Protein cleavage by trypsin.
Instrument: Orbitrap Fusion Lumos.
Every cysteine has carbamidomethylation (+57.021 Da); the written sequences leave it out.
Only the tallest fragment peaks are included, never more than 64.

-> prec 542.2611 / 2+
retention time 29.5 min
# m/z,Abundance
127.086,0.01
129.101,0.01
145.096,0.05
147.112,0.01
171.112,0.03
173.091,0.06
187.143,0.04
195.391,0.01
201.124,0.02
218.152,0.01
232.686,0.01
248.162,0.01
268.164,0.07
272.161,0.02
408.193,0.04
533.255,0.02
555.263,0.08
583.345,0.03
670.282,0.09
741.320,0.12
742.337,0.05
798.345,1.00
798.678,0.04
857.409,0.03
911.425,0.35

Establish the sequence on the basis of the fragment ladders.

The precursor ion at m/z 542.2611 carries charge 2+, so its neutral mass is 1082.508 Da.

The y ions, taken from the C-terminus, build up from water plus a proton (19.018):
y1 147.112: +128.094 = K
y2 248.162: +101.050 = T
y3 408.193: +160.031 = C(+57.02)
y4 555.263: +147.070 = F
y5 670.282: +115.019 = D
y6 741.320: +71.038 = A
y7 798.345: +57.025 = G
y8 911.425: +113.080 = L/I
Delta mass, final y ion to intact peptide (MH+): 172.09 = maybe A + T; order not shown

Together the steps give {172.09}LGADFCTK, with each open stretch written as its mass. Read L as L or I.

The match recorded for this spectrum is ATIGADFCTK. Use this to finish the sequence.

- AT: calculated 172.085, observed 172.09
The whole peptide comes to 1082.507 Da, against 1082.508 measured.

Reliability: 99%
Peak assignments: 147.112 -> y1, 248.162 -> y2, 408.193 -> y3, 555.263 -> y4, 670.282 -> y5, 741.320 -> y6, 798.345 -> y7, 911.425 -> y8, 173.091 -> b2, 129.101 -> y1-H2O, 268.164 -> b3-H2O, 145.096 -> a2, 533.255 -> precursor-H2O++, 171.112 -> int. IG, 272.161 -> int. TIG